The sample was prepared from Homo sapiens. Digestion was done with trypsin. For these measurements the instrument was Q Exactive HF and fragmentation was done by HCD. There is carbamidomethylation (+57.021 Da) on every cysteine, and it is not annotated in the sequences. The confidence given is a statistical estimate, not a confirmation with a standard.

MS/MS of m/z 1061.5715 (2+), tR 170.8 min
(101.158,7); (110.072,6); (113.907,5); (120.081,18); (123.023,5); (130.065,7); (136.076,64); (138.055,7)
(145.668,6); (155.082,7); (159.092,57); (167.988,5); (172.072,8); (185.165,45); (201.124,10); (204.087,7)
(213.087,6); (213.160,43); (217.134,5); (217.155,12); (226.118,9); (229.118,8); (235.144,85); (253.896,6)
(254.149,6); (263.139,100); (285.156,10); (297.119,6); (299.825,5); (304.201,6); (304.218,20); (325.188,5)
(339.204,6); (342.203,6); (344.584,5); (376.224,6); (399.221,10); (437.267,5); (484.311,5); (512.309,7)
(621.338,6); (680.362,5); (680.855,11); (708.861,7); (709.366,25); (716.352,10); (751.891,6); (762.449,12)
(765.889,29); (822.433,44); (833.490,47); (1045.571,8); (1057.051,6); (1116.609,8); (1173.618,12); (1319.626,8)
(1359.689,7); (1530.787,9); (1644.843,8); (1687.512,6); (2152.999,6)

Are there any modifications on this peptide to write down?
No, none.

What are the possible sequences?
LVEGILHAPDAGWGNLVYVV (0.99)

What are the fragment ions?
110.07 → imm(H)
136.08 → imm(Y)
159.09 → imm(W)
172.07 → internal GN
185.17 → a2
201.12 → internal VE-CO
213.09 → internal PD
213.16 → b2
217.16 → y2
229.12 → internal VE
235.14 → internal VY-CO
263.14 → internal VY
285.16 → internal GNL
342.20 → b3
376.22 → internal LVY
399.22 → b4
484.31 → a5
512.31 → b5
680.36 → b13^2
708.86 → b14^2
762.45 → b7
765.89 → b15^2
822.43 → b16^2
833.49 → b8
1045.57 → b10
1116.61 → b11
1173.62 → b12
1359.69 → b13
1530.79 → b15

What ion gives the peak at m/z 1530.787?
m/z 1530.787 = b15; the first 15 residues (LVEGILHAPDAGWGN), charge 1+.

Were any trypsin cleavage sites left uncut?
Missed sites: 0.